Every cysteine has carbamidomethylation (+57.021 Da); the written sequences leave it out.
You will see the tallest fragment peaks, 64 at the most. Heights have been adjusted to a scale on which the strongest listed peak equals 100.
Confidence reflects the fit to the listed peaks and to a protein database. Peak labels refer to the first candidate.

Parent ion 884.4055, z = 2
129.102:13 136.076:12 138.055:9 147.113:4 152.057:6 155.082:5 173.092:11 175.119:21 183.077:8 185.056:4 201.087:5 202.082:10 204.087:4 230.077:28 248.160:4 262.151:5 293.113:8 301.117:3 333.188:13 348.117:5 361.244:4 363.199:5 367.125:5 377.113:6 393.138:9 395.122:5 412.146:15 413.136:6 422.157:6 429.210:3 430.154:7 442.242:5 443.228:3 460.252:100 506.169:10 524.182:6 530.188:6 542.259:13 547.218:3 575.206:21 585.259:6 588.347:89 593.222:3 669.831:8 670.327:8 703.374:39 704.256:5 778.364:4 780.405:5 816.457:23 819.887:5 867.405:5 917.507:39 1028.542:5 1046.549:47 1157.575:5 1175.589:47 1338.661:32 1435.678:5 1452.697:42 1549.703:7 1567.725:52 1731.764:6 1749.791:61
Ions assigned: 175.119 is y1; 262.151 is y2; 363.199 is y3; 460.252 is y4; 588.347 is y5; 703.374 is y6; 816.457 is y7; 917.507 is y8; 1046.549 is y9; 1175.589 is y10; 1338.661 is y11; 669.831 is y11++; 1452.697 is y12; 1567.725 is y13; 819.887 is y14++; 201.087 is b2; 430.154 is b4; 593.222 is b5; 442.242 is y4-H2O; 443.228 is y4-NH3; 1028.542 is y9-H2O; 1157.575 is y10-H2O; 1435.678 is y12-NH3; 1549.703 is y13-H2O; 183.077 is b2-H2O; 412.146 is b4-H2O; 575.206 is b5-H2O; 704.256 is b6-H2O; 173.092 is a2; 202.082 is internal-N[+0.9840]N-CO; 230.077 is internal-N[+0.9840]N; 293.113 is internal-YE; 301.117 is internal-AN[+0.9840]N; 393.138 is internal-N[+0.9840]NY; 422.157 is internal-YEE; 136.076 is imm(Y); 670.327 is y11++ iso1
Likeliest peptide: EAN[+0.9840]NYEETLDKPTSR
Confidence: near certain
Lower-ranked matches: none found
Mods: deamidation on N3
Formula: C73H114N20O31
Calculated mass: 1766.7959 Da
Cleavages seen: 14 of 14
Source protein: Secretogranin-3 (Scg3, P47867)
Protein positions: 207-221
Species: Mus musculus
Observed mass: 1766.796 Da

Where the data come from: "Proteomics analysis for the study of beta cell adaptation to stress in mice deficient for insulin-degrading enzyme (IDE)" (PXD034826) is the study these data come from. Material from Mus musculus was analysed. Sample conditions: strain: NOD; material: pancreatic islets. Digestion was done with trypsin. Instrument = timsTOF. Peaks come from MaxQuant's processed lists, in which most multiply charged fragments are given as 1+.